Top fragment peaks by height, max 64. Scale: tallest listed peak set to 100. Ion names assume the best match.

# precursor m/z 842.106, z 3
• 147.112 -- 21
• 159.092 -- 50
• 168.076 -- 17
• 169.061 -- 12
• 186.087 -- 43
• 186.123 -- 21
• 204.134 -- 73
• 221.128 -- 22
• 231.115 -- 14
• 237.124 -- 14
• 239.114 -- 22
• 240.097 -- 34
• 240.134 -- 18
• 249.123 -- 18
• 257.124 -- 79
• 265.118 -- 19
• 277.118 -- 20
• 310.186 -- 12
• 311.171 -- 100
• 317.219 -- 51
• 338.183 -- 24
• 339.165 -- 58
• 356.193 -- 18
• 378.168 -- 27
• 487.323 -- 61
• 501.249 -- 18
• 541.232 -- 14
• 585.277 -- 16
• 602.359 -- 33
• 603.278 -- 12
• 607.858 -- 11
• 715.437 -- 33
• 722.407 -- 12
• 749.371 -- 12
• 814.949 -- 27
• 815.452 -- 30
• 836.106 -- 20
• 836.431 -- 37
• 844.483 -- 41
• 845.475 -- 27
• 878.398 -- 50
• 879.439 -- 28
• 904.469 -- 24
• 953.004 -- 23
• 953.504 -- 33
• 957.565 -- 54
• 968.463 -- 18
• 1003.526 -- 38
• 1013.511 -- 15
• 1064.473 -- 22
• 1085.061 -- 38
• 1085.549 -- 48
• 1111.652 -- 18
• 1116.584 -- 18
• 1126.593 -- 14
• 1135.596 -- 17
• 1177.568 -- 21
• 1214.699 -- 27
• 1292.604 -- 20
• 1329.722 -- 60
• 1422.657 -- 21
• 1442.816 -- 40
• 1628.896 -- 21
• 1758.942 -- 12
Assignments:
147.112  y1 +K
204.134  y2 +G
317.219  y3 +L
487.323  y5 +GL
602.359  y6 +D
715.437  y7 +L
844.483  y8 +E
957.565  y9 +L
1214.699  y11 +EK
607.858  y11^2
1329.722  y12 +D
1442.816  y13 +I
1628.896  y14 +W
814.949  y14^2
953.004  y16^2 +FE
1003.526  y17^2 +T
1085.061  y18^2 +Y
186.087  b2 +QG
257.124  b3 +A
356.193  b4 +V
186.123  y2-H2O
168.076  b2-H2O
169.061  b2-NH3
239.114  b3-H2O
240.097  b3-NH3
338.183  b4-H2O
339.165  b4-NH3
501.249  b5-H2O
603.278  b6-NH3
749.371  b7-H2O
878.398  b8-H2O
1064.473  b9-H2O
1177.568  b10-H2O
1292.604  b11-H2O
836.106  precursor-H2O^3
836.431  precursor-NH3^3
221.128  internal-TF-CO
231.115  internal-TF-H2O
237.124  internal-YT-CO
249.123  internal-TF
265.118  internal-YT
277.118  internal-FE
378.168  internal-TFE
541.232  internal-YTFE
159.092  immonium W
815.452  y14^2 iso1
953.504  y16^2 iso1
Peptide candidates:
  QGAVYTFEWIDEKLELDGLLGK (confident)
Formula: C117H178N26O36
Calculated mass: 2523.2897 Da
Share of listed intensity explained: 78%
Bonds covered: 17 of 21
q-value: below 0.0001
Source protein: Serine protein kinase (B9G79_17180, A0A1Z3NCL3)
Location: 143-164
Taxon: Bdellovibrio bacteriovorus
Measured neutral mass: 2523.296 Da

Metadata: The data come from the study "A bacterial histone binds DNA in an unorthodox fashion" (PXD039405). Recorded for this sample: organism: Bdellovibrio bacteriovorus; material: cells; extract: whole cell extract; method: Q Exactive, HCD, 120 min gradient. The digesting enzyme was trypsin. Precursor fragmentation: HCD.